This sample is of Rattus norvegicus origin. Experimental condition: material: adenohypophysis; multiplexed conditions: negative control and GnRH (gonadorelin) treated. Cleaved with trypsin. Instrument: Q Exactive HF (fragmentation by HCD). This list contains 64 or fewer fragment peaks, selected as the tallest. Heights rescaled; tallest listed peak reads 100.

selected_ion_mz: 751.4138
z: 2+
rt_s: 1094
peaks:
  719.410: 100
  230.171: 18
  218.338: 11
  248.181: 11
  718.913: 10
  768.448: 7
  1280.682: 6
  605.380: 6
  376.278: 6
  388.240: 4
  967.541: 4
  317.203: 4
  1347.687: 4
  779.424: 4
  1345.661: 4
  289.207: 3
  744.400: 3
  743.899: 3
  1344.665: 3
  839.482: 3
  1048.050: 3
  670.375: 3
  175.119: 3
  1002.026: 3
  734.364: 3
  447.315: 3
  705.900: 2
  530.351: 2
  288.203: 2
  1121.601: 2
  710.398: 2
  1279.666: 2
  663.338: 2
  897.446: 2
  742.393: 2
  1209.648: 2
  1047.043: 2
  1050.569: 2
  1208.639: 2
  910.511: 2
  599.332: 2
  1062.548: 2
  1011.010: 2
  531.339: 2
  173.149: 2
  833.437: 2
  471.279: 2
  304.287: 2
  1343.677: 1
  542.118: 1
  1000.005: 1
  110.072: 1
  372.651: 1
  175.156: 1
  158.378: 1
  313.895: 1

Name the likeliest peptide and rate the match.
(tmt)-SAM(ox)GAAYGTAK(tmt)
Confidence: good, 90%

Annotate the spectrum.
230.171 -> tag ion; 289.207 -> a(1); 317.203 -> b(1); 376.278 -> y(1); 388.240 -> b(2); 447.315 -> y(2); 471.279 -> b(3)-64; 530.351 -> y(3)-18; 531.339 -> y(3)-17; 599.332 -> b(5)-64; 605.380 -> y(4); 663.338 -> b(5); 670.375 -> b(6)-64; 719.410 -> p-64^2; 734.364 -> b(6); 742.393 -> p-18^2; 768.448 -> y(5); 833.437 -> b(7)-64; 839.482 -> y(6); 897.446 -> b(7); 910.511 -> y(7); 967.541 -> y(8); 1062.548 -> b(10)-64

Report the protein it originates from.
V-type proton ATPase 16 kDa proteolipid subunit c (Atp6v0c, P63081), residues 26 to 36.

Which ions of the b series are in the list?
b1, b2, b5, b6 and b7.

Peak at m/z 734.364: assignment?
Peak m/z 734.364 -> b(6): the first 6 residues (SAMGAA), charge 1+.